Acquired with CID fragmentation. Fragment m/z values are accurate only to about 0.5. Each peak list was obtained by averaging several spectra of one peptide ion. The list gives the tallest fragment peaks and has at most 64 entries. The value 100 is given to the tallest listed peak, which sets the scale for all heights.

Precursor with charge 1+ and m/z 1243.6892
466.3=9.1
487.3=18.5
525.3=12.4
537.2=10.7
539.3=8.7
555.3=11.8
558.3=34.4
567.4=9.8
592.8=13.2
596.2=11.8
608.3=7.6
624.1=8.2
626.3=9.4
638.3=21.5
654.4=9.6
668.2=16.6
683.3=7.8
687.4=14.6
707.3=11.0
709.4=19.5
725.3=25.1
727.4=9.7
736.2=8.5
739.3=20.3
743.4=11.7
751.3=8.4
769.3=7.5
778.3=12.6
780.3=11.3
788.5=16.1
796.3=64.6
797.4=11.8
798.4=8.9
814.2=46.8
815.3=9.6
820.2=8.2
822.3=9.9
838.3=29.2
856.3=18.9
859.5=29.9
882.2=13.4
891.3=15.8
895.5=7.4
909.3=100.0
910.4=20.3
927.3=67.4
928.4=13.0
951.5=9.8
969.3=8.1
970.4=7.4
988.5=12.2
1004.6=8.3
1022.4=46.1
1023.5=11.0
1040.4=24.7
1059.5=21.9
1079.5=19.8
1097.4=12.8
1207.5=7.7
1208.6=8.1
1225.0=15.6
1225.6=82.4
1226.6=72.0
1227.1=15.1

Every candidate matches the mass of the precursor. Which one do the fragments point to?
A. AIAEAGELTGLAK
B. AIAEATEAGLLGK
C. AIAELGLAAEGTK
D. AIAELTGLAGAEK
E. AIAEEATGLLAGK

B

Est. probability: 99%
Peak labels: 909.3 = b10-H2O; 1225.6 = prec-H2O; 927.3 = b10; 796.3 = b9-H2O; 814.2 = b9; 1022.4 = b11-H2O; 558.3 = y6; 859.5 = y9; 1040.4 = b11; 1059.5 = y11; 739.3 = b8-H2O; 910.4 = b10-H2O+i; 1079.5 = b12-H2O; 487.3 = y5; 668.2 = b7-H2O; 788.5 = y8; 687.4 = y7; 928.4 = b10+i; 1097.4 = b12; 988.5 = y10; 797.4 = b9-H2O+i; 1023.5 = b11-H2O+i; 815.3 = b9+i; 539.3 = b6-H2O